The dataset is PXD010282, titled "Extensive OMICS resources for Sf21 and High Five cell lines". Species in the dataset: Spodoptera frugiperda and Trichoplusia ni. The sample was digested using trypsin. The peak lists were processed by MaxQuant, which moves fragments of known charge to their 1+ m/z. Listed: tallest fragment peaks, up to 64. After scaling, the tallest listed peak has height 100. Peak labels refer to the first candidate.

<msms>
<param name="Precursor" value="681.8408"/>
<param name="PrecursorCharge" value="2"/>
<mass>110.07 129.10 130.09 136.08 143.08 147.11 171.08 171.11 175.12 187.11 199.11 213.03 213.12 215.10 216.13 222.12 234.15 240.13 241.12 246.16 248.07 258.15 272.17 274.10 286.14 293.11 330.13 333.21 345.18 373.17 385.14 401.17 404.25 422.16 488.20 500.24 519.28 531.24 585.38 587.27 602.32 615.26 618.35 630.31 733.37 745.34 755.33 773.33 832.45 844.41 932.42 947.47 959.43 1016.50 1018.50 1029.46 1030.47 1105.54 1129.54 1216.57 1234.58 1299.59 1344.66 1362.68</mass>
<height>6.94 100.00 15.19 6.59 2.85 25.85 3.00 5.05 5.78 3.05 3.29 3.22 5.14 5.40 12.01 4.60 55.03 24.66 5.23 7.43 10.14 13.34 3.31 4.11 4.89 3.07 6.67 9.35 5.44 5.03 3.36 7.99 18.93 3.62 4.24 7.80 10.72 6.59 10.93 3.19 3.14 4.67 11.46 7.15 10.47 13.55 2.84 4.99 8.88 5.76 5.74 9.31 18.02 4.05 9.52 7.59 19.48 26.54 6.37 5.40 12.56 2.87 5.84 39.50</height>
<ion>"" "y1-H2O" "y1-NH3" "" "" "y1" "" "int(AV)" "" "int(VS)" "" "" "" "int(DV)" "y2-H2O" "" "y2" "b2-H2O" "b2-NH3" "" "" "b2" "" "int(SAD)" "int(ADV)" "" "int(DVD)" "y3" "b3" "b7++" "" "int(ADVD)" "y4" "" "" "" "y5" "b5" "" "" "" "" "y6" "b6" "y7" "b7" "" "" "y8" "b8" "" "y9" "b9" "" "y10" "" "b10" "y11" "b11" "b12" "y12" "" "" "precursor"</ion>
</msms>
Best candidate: KESADVDVDAVSK, 0.99
Molecular formula: C56H95N15O24
Theoretical neutral mass: 1361.6674 Da
Precursor error: -0.3 ppm
Intensity explained: 80%
Measured neutral mass: 1361.667 Da
Order taken from the database: none